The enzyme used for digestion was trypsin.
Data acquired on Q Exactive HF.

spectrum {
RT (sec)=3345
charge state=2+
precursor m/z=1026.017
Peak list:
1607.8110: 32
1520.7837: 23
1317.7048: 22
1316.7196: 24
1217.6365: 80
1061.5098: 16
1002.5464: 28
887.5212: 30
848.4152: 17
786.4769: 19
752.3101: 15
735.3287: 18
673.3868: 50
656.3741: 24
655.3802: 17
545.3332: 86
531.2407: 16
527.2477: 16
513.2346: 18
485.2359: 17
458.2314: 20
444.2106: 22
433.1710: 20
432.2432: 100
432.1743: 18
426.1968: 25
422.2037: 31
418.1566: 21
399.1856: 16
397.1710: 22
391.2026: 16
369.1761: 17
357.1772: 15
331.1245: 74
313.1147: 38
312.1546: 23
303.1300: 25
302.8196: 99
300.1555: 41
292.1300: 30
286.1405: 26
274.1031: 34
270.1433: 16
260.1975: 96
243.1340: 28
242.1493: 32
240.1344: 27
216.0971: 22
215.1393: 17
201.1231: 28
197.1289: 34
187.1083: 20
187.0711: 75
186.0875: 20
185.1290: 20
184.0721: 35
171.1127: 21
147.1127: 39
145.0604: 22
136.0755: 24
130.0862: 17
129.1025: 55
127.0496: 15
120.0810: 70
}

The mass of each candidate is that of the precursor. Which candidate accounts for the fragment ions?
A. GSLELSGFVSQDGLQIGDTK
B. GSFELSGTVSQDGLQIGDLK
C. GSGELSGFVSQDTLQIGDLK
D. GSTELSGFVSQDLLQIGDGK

GSGELSGFVSQDTLQIGDLK, listed as C. Matching b and y ions: 2 for A, 8 for B, 17 for C and 2 for D.

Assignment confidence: 99%
Assignments:
147.1127  y1
260.1975  y2
432.2432  y4
545.3332  y5
673.3868  y6
786.4769  y7
887.5212  y8
1002.5464  y9
1217.6365  y11
1316.7196  y12
1520.7837  y14
1607.8110  y15
145.0604  b2
331.1245  b4
444.2106  b5
531.2407  b6
735.3287  b8
129.1025  y1-H2O
130.0862  y1-NH3
655.3802  y6-H2O
127.0496  b2-H2O
184.0721  b3-H2O
313.1147  b4-H2O
426.1968  b5-H2O
513.2346  b6-H2O
303.1300  a4
171.1127  internal IG
187.0711  internal GE
187.1083  internal VS
197.1289  internal TL-H2O
201.1231  internal LS
215.1393  internal TL
216.0971  internal SQ
242.1493  internal LQ
243.1340  internal EL
274.1031  internal SGE
286.1405  internal IGD
292.1300  internal SGF
300.1555  internal GEL
432.1743  internal SQDT
120.0810  immonium F